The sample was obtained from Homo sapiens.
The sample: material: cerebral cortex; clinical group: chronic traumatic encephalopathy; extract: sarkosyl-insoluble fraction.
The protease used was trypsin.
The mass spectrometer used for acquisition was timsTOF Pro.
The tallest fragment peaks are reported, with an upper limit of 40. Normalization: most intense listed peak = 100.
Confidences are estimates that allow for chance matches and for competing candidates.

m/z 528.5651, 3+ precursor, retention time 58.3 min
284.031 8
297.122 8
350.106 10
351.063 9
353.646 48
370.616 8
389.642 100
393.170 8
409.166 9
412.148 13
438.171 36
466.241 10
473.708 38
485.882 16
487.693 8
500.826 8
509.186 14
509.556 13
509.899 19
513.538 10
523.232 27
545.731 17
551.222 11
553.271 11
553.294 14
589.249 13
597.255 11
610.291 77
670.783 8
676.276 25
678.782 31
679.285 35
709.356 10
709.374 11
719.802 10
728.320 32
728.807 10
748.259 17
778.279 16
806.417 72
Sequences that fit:
#1 GAVYSFDPVGSYQR + a calcium ion in place of two protons (+37.947 Da) (site open), probability 90%
Observed mass: 1582.673 Da
Peaks accounted for: y5 = 610.291 | y7 = 806.417 | y11++ isotope = 679.285 | y12++ = 728.320 | y11++ = 678.782 | y12+++ = 485.882 | b7 = 778.279 | y13+++ = 509.556 | y4 = 553.271 | y10++ = 597.255 | y6 = 709.356 | y3 = 466.241 | y12-NH3++ = 719.802